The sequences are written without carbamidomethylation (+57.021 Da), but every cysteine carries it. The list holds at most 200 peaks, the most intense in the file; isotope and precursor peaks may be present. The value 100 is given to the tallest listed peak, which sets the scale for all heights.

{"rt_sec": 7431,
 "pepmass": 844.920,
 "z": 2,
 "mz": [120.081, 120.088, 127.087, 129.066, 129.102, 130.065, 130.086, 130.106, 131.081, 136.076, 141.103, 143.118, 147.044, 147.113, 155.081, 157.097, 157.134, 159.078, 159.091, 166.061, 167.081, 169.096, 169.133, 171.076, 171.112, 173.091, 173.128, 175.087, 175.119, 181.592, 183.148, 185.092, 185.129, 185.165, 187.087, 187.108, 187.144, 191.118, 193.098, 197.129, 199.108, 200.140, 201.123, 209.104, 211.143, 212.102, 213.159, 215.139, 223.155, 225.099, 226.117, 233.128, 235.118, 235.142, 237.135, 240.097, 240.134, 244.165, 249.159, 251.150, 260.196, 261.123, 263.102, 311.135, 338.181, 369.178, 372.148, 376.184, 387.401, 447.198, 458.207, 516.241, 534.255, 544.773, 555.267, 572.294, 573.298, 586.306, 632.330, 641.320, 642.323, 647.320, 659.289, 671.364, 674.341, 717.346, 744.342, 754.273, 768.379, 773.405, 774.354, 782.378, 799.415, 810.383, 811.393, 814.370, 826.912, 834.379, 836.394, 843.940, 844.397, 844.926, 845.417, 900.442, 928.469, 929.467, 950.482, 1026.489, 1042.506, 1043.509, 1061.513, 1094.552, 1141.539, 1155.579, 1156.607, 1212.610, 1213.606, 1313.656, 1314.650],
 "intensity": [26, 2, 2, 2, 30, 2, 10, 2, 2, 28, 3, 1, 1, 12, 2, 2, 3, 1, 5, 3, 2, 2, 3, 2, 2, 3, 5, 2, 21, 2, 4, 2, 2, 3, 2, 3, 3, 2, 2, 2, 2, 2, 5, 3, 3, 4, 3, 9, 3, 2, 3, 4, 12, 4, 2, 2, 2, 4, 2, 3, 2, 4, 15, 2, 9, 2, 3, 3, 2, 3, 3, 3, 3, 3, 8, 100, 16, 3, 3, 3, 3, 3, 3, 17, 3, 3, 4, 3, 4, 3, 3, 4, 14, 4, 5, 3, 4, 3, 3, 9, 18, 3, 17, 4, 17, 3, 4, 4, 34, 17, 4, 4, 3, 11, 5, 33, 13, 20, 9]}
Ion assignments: 175.119 y1+, 338.181 y2+, 572.294 y4+, 671.364 y5+, 799.415 y6+, 928.469 y7+, 1042.506 y8+, 1155.579 y9+, 1212.610 y10+, 1313.656 y11+, 263.102 b2+, 376.184 b3+, 534.255 b5+, 555.267 y4-NH3+, 516.241 b5-H2O+, 844.926 precursor++, 143.118 internal-GL-CO, 169.133 internal-VP-CO, 171.112 internal-GL, 187.144 internal-LT-CO, 197.129 internal-VP, 215.139 internal-LT, 235.118 internal-PH, 372.148 internal-NEQ, 120.081 imm F, 136.076 imm Y, 573.298 y4+ 13C, 929.467 y7+ 13C, 1043.509 y8+ 13C, 1213.606 y10+ 13C, 1314.650 y11+ 13C
Leading candidate: FN[+0.9840]LTGLNEQVPHYR
Assignment confidence: 0.99
Also possible: none
Molecular formula: C76H113N21O23 | Explained intensity: 58% | Bond coverage: 11 of 13 | Protein's organism: Homo sapiens | Order not fixed by the main ion series: F1-N2, P11-H12

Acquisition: The sample derives from Homo sapiens. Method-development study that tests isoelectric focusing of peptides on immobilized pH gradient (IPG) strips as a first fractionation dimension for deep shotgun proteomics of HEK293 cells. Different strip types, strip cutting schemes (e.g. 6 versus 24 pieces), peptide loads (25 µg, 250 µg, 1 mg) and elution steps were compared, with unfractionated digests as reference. Conditions of this sample: run type: fraction series; strain: HEK293; material: cells; dose: 250 µg peptide; fraction: 06. Cleaved with trypsin. MS/MS fragmentation: HCD.